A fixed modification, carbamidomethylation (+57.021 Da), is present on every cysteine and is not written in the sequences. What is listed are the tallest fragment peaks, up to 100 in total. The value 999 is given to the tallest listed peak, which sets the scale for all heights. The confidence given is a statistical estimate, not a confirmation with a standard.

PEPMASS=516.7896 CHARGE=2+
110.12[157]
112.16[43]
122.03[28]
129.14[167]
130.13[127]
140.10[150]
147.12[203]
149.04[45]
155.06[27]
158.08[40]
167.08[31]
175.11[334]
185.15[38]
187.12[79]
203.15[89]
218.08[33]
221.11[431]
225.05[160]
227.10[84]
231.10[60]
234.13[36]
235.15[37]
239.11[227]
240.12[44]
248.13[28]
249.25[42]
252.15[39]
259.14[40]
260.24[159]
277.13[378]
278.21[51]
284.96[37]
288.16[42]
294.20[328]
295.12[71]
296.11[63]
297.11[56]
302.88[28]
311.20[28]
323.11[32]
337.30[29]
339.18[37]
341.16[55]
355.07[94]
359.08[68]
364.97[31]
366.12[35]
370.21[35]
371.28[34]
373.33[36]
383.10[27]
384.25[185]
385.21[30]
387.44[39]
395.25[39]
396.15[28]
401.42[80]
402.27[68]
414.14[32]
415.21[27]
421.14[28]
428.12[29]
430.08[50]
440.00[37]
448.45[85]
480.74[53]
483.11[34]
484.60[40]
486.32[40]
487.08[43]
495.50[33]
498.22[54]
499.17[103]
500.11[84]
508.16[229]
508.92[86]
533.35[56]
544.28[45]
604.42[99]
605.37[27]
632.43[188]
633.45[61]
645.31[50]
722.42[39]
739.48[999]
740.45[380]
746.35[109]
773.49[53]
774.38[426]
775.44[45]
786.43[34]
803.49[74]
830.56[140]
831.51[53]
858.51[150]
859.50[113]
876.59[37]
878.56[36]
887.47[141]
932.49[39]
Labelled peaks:
175.11  y1+ +R
739.48  y7+
448.45  y8++ +R
294.20  b2+ +HR
533.35  b5+ +PAA
632.43  b6+ +V
858.51  b8+ +PE
384.25  y3-NH3+
722.42  y7-NH3+
878.56  y8-NH3+
373.33  b3-H2O+
604.42  a6+
277.13  b2-NH3+ or y5-H2O++
508.16  precursor-H2O++
385.21  y3-NH3+ iso1
633.45  b6+ iso1
740.45  y7+ iso1
Candidate: HRPAAVPER (firm, 98%)
Modified residues: none
Molecular formula: C44H73N17O12
Theoretical neutral mass: 1031.5625 Da
Intensity explained: 38%
Cleavages seen: 5 of 8
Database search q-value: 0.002
Protein: Uncharacterized protein (Tb03.30P12.1020, Q57ZA6)
Location: 988-996

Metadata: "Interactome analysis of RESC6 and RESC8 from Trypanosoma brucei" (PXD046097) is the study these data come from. Biological source: Trypanosoma brucei. Conditions of this sample: strain: procyclic form 29-13; material: mitochondrial extract; extract: streptavidin pulldown of biotinylated proteins; genotype: RESC8-TurboID, RESC14 RNAi. The protein sample was treated with trypsin for digestion. Instrument: Orbitrap Fusion Lumos, HCD. Fragments were measured at unit resolution, so match them within 0.5 m/z.